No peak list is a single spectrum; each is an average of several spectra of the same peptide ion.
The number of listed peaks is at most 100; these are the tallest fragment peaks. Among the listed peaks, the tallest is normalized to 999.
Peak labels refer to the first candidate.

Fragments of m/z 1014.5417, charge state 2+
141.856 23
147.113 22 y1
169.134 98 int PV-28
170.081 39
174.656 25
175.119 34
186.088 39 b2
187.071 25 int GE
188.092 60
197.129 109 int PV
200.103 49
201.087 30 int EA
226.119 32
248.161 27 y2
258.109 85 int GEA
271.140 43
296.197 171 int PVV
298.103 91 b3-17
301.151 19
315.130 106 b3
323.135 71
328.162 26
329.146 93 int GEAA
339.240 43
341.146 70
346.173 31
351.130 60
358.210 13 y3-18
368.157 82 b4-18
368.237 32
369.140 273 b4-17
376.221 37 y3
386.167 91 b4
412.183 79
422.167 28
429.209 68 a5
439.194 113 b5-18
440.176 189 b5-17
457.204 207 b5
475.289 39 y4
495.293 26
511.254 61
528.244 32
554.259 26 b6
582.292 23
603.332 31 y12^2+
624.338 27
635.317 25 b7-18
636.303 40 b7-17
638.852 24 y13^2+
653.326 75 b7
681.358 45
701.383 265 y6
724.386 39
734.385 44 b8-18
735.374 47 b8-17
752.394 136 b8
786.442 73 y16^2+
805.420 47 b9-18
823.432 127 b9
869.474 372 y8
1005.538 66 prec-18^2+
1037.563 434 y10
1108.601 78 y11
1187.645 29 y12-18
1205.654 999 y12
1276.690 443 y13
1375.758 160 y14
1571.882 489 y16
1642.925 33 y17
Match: QGEAAPVVAPAPAPAPEVQTK (very strong, 99%)
Molecular formula: C90H146N24O29
Calculated monoisotopic mass: 2027.0688 Da
Cleavages seen: 16 of 20
From protein: Outer membrane protein A (ompA, P0A910)
Position in protein: 193-213
Taxon: Escherichia coli
Stretches of unproven order: Q1-G2, P12-A13, P14-A15, P16-E17

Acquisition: The sample was taken from Escherichia coli. Fragmentation by HCD.